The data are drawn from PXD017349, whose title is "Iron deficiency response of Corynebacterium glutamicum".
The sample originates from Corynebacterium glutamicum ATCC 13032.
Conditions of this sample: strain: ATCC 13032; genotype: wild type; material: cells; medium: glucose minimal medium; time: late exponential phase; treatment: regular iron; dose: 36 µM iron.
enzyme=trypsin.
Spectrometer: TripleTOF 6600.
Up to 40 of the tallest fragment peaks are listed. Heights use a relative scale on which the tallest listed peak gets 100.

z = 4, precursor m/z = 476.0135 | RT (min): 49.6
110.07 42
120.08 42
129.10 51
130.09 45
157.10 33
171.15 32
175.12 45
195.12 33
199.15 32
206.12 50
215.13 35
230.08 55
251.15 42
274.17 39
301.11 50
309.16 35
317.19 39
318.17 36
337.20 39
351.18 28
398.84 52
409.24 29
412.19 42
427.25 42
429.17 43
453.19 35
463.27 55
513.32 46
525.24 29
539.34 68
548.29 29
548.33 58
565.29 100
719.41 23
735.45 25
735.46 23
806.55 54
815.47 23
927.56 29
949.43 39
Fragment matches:
m/z 175.12: y1 +R
m/z 735.45: y6
m/z 230.08: b2 +DN
m/z 301.11: b3 +A
m/z 429.17: b4 +Q
m/z 815.47: y7-NH3
m/z 525.24: b5-NH3
m/z 110.07: immonium H
Proposed peptide: DNAQIIVVDTPGLHRPR
Assignment confidence: high, 90%
Modifications: none
Chemical formula: C82H137N27O25
Precursor mass error: -1.6 ppm
From protein: GTPase Era (era, Q8NNB9)
Position in protein: 58-74
Species: Corynebacterium glutamicum